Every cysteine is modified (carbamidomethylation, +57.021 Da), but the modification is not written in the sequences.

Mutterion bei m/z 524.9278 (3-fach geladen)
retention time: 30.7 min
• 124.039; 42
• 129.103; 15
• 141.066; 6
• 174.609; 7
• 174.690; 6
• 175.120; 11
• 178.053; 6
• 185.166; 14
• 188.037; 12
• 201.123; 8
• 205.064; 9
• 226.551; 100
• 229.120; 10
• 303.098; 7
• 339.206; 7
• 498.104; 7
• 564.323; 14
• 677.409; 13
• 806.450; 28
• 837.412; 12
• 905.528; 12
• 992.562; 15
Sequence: GM[+15.9949]SSTTSVEINFKR
Estimated confidence: confident
Mods: oxidation on M2; Chemical formula: C65H109N19O24S; Precursor error: +0.1 ppm; Share of listed intensity explained: 32%; Order taken from the database: G1-M2, S3-T6, N11-K13
Marked peaks:
175.120 y1
564.323 y4
677.409 y5
339.206 y5²⁺
806.450 y6
905.528 y7
992.562 y8
205.064 b2
141.066 b2-CH4SO

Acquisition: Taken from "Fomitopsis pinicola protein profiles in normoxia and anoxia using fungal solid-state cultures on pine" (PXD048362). Taxonomy: Fomitopsis pinicola. Proteolytic enzyme: trypsin. The experiment used Orbitrap Exploris 480 as its mass spectrometer.